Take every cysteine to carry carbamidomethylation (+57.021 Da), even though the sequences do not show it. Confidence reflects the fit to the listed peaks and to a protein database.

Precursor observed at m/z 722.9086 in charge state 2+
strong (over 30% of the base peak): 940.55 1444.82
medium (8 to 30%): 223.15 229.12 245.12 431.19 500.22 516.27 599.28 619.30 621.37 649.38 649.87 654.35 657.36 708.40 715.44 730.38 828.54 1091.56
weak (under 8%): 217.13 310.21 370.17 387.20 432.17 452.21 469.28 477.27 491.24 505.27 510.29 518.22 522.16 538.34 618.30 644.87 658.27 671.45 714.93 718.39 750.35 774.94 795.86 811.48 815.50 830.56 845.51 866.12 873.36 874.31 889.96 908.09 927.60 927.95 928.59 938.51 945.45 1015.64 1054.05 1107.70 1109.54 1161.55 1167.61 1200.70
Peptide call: VEYIPLLEEALR
Confidence: tentative, 60%
Close rivals: -
Annotated peaks: 229.12 [b2], 477.27 [a4], 505.27 [b4], 940.55 [y8]

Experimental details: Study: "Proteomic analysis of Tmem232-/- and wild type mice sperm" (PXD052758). The sample was sourced from Mus musculus. Experimental condition: material: sperm from caudal epididymis; time: 8 weeks old; multiplexed genotypes: Tmem232 knockout and wild type. The peptides come from proteins digested with trypsin. Measured on timsTOF Pro. Processing: isotope clusters collapsed and converted to charge 1; other peaks left as measured.